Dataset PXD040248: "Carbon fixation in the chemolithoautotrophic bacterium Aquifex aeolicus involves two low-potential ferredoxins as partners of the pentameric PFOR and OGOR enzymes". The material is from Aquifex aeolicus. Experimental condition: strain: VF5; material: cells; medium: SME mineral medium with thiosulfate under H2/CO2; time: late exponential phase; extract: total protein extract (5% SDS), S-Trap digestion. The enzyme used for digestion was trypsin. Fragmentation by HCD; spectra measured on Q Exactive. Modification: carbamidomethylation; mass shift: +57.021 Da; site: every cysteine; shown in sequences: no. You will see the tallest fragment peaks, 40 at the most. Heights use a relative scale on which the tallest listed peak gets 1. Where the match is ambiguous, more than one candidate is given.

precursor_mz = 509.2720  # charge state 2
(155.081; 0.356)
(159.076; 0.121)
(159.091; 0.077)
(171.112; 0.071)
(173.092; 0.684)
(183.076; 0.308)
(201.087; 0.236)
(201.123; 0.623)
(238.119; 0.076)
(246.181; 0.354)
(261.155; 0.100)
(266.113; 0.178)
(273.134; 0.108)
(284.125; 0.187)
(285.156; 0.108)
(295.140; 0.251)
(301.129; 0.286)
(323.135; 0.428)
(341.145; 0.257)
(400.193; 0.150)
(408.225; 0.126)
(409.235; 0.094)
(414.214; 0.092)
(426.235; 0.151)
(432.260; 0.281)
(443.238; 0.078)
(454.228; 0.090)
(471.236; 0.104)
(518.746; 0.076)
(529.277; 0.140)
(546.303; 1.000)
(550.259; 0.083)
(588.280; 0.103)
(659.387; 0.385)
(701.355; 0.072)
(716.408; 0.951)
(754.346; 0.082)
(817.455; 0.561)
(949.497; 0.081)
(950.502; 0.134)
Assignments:
* 546.30 = y4
* 716.41 = y6
* 173.09 = a2
* 817.46 = y7
* 659.39 = y5
* 246.18 = y2
* 183.08 = b2-H2O
* 301.13 = int(NW)
* 432.26 = y3
* 341.15 = b4-H2O
* 201.09 = b2
* 284.13 = b3-H2O
* 529.28 = y4-NH3
* 159.08 = int(TG)
* 285.16 = int(GIN)
* 273.13 = int(NW-CO)
* 471.24 = int(GINW)
* 409.24 = y7++
* 414.21 = int(INW)
* 454.23 = b5-H2O
* 754.35 = b7-H2O
* 159.09 = imm(W)
* 171.11 = int(GI)
Best hit: EATGINWVK, probability 0.99
Elemental formula: C46H72N12O14 | Explained intensity: 68% | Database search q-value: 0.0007 | Protein match: Thiazole synthase (thiG, O67926) | Taxon: Aquifex aeolicus | Measured neutral mass: 1016.529 Da | Order not shown by the fragments: E1-A2, V8-K9